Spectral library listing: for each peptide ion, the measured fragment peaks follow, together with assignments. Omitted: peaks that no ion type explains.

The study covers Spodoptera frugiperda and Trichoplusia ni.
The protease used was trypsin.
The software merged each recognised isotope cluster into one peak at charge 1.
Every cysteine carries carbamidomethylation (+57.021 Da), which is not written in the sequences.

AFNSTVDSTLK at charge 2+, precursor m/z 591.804
120.081 51 imm(F) | 129.102 6 y1-H2O
130.087 2 y1-NH3 | 147.113 8 y1
174.087 3 int(NS-CO) | 191.118 85 a2
202.083 4 int(NS) | 219.113 33 b2
260.198 3 y2 | 262.120 8 int(FN)
333.156 7 b3 | 361.245 7 y3
448.277 17 y4 | 473.746 3 y9-H2O++
474.242 3 y9-NH3++ | 563.306 25 y5
662.373 38 y6 | 745.410 2 y7-H2O
763.422 44 y7 | 832.440 3 y8-H2O
850.452 56 y8 | 946.485 9 y9-H2O
947.470 33 y9-NH3 | 964.495 100 y9
1094.544 3 y10-NH3
Posterior probability: 99%

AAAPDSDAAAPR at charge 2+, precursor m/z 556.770
115.087 25 a2 | 141.102 12 int(AP-CO)
143.082 61 b2 | 169.097 18 int(AP)
175.119 12 y1 | 185.092 19 int(PD-CO)
186.124 2 a3 | 213.087 32 int(PD)
214.119 9 b3 | 240.134 2 int(AAP)
255.145 11 y2-NH3 | 272.172 12 y2
282.108 2 int(PDS-H2O) | 284.124 4 int(APD)
300.119 8 int(PDS) | 326.183 2 y3-NH3
343.209 11 y3 | 414.246 17 y4
415.146 10 int(PDSD) | 485.284 41 y5
485.734 3 y10++ | 486.180 4 int(PDSDA)
600.313 14 y6 | 628.255 5 b7
687.343 54 y7 | 784.355 5 y8-H2O
802.369 55 y8 | 881.413 14 y9-H2O
899.422 100 y9 | 970.461 6 y10
Posterior probability: 99%